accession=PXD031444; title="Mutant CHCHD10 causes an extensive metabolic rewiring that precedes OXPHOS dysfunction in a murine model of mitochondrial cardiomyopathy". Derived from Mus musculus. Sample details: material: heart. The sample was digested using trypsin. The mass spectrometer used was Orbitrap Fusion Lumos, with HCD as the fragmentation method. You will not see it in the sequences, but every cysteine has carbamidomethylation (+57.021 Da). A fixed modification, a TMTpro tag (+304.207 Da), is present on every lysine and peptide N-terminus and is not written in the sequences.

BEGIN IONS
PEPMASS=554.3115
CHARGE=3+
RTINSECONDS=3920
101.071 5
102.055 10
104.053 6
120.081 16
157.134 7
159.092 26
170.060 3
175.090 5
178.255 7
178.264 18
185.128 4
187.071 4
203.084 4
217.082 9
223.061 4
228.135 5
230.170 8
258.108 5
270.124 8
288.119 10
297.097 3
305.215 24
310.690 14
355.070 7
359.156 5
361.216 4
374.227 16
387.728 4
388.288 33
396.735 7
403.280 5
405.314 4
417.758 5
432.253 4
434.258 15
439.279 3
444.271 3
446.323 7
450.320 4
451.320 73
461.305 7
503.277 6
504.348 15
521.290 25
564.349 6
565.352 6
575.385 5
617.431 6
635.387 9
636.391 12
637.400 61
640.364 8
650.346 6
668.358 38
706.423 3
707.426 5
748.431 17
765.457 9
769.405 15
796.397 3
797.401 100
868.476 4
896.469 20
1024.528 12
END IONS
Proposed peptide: ESFEVQWK
P(correct): 99%
Modified residues: only the fixed ones
Chemical formula: C65[13C]14H119N13[15N]4O21
Mass error: +0.6 ppm
Explained intensity: 63%
Backbone bonds with an ion: 7 of 7
Protein: Titin (Ttn, A2ASS6)
Position in protein: 14367-14374
Species: Mus musculus
Measured neutral mass: 1659.913 Da
Residues whose order the peaks leave open: none
Assignments: 101.07 is imm Q, 102.06 is imm E, 120.08 is imm F, 159.09 is imm W, 228.14 is internal-VQ, 305.22 is intact tag, 310.69 is y2-NH3^2, 434.26 is b1, 451.32 is y1, 503.28 is b2-H2O, 521.29 is b2, 637.40 is y2, 640.36 is a3, 650.35 is b3-H2O, 668.36 is b3, 748.43 is y3-NH3, 765.46 is y3, 769.41 is a4, 797.40 is b4, 868.48 is a5, 896.47 is b5, 1024.53 is b6